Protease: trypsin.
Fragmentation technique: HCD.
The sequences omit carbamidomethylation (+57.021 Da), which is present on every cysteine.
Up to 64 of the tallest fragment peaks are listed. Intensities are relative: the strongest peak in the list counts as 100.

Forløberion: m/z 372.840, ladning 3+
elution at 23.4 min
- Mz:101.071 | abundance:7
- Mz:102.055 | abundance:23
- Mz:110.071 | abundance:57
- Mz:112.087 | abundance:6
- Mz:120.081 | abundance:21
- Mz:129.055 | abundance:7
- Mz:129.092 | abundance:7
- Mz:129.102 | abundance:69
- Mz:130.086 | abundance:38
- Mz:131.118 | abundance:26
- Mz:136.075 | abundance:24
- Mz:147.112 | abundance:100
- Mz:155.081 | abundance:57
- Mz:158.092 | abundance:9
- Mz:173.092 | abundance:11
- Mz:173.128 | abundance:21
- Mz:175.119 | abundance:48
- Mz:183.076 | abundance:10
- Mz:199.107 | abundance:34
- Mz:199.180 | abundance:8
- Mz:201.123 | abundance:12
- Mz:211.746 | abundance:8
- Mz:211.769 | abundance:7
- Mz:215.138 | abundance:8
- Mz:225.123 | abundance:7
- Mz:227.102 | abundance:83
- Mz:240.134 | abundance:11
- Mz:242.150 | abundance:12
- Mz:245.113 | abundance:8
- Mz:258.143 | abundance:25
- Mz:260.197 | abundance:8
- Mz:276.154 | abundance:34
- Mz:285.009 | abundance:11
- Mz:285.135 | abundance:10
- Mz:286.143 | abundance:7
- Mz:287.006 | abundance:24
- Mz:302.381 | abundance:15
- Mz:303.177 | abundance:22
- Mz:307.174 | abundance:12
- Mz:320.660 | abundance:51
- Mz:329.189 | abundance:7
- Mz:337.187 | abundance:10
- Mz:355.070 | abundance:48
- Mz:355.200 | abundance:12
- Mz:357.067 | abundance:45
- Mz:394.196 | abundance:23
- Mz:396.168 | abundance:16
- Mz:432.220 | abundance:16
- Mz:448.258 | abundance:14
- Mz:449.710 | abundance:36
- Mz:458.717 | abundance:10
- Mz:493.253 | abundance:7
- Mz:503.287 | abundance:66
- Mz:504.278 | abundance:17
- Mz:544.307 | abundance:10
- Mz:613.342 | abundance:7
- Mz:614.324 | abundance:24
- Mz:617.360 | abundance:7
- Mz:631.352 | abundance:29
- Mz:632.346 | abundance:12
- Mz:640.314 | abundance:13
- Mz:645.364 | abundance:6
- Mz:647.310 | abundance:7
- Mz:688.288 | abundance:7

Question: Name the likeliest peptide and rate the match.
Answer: EAEFHAEQR
Confidence: 99%
Also possible: none

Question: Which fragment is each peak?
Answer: immonium H = 110.071; y5 2+ = 320.660; y1 = 175.119; y7-H2O 2+ = 449.710; y6 2+ = 394.196; a1 = 102.055; y2 = 303.177; immonium F = 120.081; y3 = 432.220; y5 = 640.314; a2 = 173.092; y7 2+ = 458.717; b2-H2O = 183.076; y1-NH3 = 158.092; immonium Q = 101.071; immonium R-NH3 = 112.087

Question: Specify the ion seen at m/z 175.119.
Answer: For m/z 175.119, the assignment is y1: the last residue (R), charge 1+.

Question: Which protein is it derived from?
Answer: Protein unc-79 homolog (Unc79, Q0KK59, Mus musculus), residues 455 to 463 (shared; other genes: 1).

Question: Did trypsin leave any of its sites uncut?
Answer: No missed sites.